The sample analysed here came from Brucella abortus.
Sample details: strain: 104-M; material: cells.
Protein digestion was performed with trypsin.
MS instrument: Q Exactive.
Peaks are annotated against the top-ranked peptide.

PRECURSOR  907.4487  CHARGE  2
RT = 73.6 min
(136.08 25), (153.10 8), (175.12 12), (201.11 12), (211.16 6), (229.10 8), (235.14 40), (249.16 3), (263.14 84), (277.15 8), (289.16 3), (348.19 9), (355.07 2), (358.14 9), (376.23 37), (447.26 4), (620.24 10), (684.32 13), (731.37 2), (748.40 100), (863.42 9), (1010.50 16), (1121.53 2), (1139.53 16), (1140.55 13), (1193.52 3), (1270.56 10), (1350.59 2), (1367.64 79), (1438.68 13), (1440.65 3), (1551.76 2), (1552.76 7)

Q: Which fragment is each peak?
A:
y1	175.12
y6	748.40
y7	863.42
y8	1010.50
y9	1139.53
y11	1367.64
y11²⁺	684.32
y12	1438.68
y13	1551.76
b2	263.14
b3	376.23
b4	447.26
y6-NH3	731.37
y9-H2O	1121.53
a2	235.14
internal PM-CO	201.11
internal PM	229.10
internal YL-CO	249.16
internal YL	277.15
internal YLA	348.19
internal PME	358.14
internal PMEFD	620.24
imm. Y	136.08

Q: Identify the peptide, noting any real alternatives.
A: VYLAPMEFDPTFLDR
ID confidence: secure

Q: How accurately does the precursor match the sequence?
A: Theory gives m/z 907.4451; the error is then +4.0 ppm.

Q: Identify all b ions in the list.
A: b2, b3 and b4.